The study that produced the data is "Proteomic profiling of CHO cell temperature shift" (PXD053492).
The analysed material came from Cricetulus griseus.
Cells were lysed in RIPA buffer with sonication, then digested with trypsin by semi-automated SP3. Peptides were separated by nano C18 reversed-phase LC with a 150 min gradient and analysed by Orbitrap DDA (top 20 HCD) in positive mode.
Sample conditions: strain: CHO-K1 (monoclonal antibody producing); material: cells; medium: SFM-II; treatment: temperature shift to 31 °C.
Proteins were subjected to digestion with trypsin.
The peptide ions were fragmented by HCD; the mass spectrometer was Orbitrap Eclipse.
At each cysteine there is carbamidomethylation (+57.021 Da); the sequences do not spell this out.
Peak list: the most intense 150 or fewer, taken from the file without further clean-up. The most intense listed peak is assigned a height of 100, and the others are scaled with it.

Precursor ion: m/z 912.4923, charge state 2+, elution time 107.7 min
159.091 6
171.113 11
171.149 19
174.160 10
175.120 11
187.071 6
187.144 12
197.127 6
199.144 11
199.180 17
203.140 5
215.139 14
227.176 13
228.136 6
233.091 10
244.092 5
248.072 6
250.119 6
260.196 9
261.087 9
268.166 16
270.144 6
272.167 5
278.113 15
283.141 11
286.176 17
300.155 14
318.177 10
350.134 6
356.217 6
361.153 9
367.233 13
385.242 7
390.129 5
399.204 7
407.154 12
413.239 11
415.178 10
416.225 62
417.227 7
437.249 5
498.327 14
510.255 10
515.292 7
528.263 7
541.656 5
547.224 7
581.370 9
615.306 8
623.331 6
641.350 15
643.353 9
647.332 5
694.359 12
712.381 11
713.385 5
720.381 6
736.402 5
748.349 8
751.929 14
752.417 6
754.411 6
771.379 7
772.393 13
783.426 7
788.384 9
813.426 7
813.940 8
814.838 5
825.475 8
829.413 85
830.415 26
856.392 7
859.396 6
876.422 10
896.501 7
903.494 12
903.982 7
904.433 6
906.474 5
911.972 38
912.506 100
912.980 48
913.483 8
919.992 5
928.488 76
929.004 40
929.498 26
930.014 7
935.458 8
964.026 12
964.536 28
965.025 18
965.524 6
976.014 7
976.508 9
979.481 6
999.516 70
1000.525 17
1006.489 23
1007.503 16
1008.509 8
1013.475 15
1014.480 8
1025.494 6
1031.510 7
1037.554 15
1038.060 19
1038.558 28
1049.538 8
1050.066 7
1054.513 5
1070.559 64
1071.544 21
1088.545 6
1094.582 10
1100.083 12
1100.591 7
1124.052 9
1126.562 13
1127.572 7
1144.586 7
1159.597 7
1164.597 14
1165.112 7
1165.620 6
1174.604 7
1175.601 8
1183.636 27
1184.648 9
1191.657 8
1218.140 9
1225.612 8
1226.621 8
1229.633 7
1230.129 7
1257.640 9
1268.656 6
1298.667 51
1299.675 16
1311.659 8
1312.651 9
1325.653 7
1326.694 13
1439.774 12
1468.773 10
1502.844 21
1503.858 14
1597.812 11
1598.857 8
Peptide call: LLEGLDLAAVGEQVPGSR (firm, 99%)
Modifications: none | Chemical formula: C79H134N22O27 | Error: -4.8 ppm | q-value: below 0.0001 | Neutral mass: 1822.970 Da
Fragment matches:
- GL internal, 171.113
- y1, 175.120
- EG internal, 187.071
- VP internal, 197.127
- a2, 199.180
- b2, 227.176
- QV internal, 228.136
- LEG internal, 300.155
- b3, 356.217
- a4, 385.242
- y4-NH3, 399.204
- b4, 413.239
- y4, 416.225
- y4 isotope, 417.227
- y5, 515.292
- b6-H2O, 623.331
- b6, 641.350
- y6, 643.353
- y7, 772.393
- b8, 825.475
- y8, 829.413
- y8 isotope, 830.415
- b9, 896.501
- precursor-H2O^2, 903.494
- precursor-NH3^2, 903.982
- y9, 928.488
- y9 isotope, 929.498
- y10, 999.516
- y10 isotope, 1000.525
- y11, 1070.559
- y12, 1183.636
- y12 isotope, 1184.648
- y13, 1298.667
- y13 isotope, 1299.675
- y15, 1468.773
- y16, 1597.812